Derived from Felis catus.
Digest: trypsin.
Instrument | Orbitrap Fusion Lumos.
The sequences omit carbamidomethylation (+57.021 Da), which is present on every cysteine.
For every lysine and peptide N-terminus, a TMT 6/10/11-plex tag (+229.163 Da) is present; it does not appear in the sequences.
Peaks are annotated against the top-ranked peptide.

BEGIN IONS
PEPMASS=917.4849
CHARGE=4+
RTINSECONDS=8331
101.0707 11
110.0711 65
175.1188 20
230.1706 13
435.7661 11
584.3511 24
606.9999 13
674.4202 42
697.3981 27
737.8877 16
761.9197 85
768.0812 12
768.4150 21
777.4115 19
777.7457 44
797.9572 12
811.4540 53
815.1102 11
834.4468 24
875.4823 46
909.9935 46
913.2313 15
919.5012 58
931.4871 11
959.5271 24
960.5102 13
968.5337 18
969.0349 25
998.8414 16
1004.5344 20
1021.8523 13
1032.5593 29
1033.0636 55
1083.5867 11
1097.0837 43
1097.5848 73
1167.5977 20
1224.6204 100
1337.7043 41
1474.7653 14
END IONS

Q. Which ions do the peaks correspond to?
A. y1 at 175.1188 | y6 at 674.4202 | y9 at 1004.5344 | y10 at 1167.5977 | y11 at 1224.6204 | y12 at 1337.7043 | y13 at 1474.7653 | y13 2+ at 737.8877 | b5 2+ at 435.7661 | b8 2+ at 584.3511 | b10 2+ at 697.3981 | b11 2+ at 761.9197 | b12 2+ at 811.4540 | b13 2+ at 875.4823 | b15 2+ at 968.5337 | b16 2+ at 1032.5593 | b17 2+ at 1097.0837 | b18 3+ at 777.4115 | b19 3+ at 815.1102 | b14-H2O 2+ at 909.9935 | b15-H2O 2+ at 959.5271 | precursor-NH3 4+ at 913.2313 | imm(Q) at 101.0707 | imm(H) at 110.0711 | cleaved tag at 230.1706 | b18 3+ isotope at 777.7457 | b15 2+ isotope at 969.0349 | b16 2+ isotope at 1033.0636 | b17 2+ isotope at 1097.5848

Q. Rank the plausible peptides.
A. ELLREPLSPEEVQSVQEHLGYQSDSLLSVR - almost certain

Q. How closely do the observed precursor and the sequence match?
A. The calculated m/z comes out at 917.4849, for an error of 0.0 ppm.